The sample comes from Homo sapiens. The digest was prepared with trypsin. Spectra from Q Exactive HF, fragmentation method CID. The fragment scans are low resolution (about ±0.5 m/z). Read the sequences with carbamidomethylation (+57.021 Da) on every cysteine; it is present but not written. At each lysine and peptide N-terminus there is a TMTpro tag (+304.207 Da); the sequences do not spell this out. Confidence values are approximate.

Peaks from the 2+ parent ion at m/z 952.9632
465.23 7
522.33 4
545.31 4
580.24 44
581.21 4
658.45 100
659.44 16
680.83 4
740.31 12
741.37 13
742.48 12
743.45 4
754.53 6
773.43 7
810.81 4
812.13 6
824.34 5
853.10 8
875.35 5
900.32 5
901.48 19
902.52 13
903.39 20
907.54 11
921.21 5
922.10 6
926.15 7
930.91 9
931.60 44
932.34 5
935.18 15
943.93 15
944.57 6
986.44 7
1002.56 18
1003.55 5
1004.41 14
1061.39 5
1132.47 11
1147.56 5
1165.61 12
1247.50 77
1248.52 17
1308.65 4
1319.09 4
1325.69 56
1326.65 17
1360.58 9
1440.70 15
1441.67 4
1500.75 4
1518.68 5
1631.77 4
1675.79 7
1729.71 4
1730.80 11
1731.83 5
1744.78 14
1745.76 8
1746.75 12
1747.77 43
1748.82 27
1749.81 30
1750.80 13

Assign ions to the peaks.
465.23 is b1, 545.31 is y5, 580.24 is b2, 581.21 is b2 13C, 658.45 is y6, 659.44 is y6 13C, 740.31 is b3, 773.43 is y7, 875.35 is a4, 901.48 is y9, 902.52 is y9 13C, 903.39 is b4, 943.93 is p-H2O++, 986.44 is b5-H2O, 1002.56 is y10, 1003.55 is y10 13C, 1004.41 is b5, 1061.39 is b6, 1132.47 is b7, 1147.56 is y11-H2O, 1165.61 is y11, 1247.50 is b8, 1248.52 is b8 13C, 1308.65 is y12-NH3, 1325.69 is y12, 1326.65 is y12 13C, 1360.58 is b9, 1440.70 is y13, 1441.67 is y13 13C, 1500.75 is b11-H2O, 1518.68 is b11, 1631.77 is b12, 1730.80 is b13, 1731.83 is b13 13C

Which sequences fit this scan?
1. CDCYTGADLSALVR	0.99

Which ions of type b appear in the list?
b1, b2, b3, b4, b5, b6, b7, b8, b9, b11, b12 and b13.